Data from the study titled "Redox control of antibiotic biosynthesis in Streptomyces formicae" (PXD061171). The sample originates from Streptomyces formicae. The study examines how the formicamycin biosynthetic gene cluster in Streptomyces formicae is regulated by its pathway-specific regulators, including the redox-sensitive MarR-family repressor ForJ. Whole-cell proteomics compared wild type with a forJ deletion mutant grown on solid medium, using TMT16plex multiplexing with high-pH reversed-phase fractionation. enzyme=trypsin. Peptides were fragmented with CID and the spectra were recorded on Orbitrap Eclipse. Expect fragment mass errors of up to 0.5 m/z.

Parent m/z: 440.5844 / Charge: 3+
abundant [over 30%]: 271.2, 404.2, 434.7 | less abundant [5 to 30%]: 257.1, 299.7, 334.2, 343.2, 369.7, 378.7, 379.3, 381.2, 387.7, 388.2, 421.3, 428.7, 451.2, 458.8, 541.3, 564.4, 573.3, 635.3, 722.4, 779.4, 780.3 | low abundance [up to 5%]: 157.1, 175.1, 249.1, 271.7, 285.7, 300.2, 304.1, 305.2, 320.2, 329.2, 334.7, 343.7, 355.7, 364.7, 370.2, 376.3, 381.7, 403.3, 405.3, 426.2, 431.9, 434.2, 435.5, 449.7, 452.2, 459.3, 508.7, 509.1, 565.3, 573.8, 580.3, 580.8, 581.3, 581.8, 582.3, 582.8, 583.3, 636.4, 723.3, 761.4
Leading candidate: [TMTpro]-VHGSALFER
Confidence: 99%
Modifications: a TMTpro tag on the N-terminus | Molecular formula: C53[13C]7H95N15[15N]2O16 | Monoisotopic mass: 1318.7318 Da | Mass error: -0.3 ppm | Explained intensity: 75% | Source protein: Polyribonucleotide nucleotidyltransferase (pnp, A0ABY3WHJ1) | Protein positions: 361-369 | Observed mass: 1318.731 Da
Ion assignments:
y1 +R: 175.1
y3 +FE: 451.2
y5 +AL: 635.3
y6 +S: 722.4
y7 +G: 779.4
y8 2+ +H: 458.8
b1 +[TMTpro]-V: 404.2
b2 +H: 541.3
b2 2+: 271.2
b3 2+ +G: 299.7
b4 2+ +S: 343.2
b5 2+ +A: 378.7
b8 2+ +LFE: 573.3
y7-H2O: 761.4
b3-H2O: 580.3
b5-H2O 2+: 369.7
a1: 376.3
y4 or b8-H2O 2+: 564.4
precursor-H2O 3+: 434.7
b1 13C: 405.3
y3 13C: 452.2
y5 13C: 636.4
y6 13C: 723.3
y7 13C: 780.3